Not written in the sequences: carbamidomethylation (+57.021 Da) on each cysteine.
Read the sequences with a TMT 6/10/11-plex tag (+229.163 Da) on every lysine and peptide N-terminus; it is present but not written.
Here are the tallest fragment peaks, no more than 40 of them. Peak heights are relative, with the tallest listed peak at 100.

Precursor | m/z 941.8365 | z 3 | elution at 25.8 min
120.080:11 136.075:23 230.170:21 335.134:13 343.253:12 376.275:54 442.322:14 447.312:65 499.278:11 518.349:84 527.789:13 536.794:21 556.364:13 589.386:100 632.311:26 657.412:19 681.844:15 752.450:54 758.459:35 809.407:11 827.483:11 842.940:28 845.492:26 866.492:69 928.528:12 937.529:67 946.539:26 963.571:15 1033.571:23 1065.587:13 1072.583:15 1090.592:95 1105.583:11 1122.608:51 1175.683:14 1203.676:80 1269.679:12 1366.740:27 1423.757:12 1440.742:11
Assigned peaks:
- 376.275: y1
- 963.571: y6
- 809.407: b5
- 632.311: b9^2
- 681.844: b10^2
- 946.539: y6-NH3
- 120.080: immonium F
- 230.170: cleaved tag
ID: NAQEHPEVEVVAVNDPFIETK [probable, 90%]
Chemical formula: C120[13C]8H201N29[15N]2O40
Cleavages seen: 5 of 20
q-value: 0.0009
Order taken from the database: N1-H5, P6-E9, V11-D15, P16-T20

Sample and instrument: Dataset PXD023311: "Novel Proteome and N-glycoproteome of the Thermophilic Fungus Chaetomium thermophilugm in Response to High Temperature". Sample origin: Thermochaetoides thermophila. Sample conditions: strain: CGMCC 3.17990; material: mycelium; medium: CCM medium; time: 3 days growth; temperature: 30, 50 and 55 °C mixed in one TMT set; fraction: 6. The digestion used trypsin. Instrument and fragmentation method: Q Exactive Plus, HCD.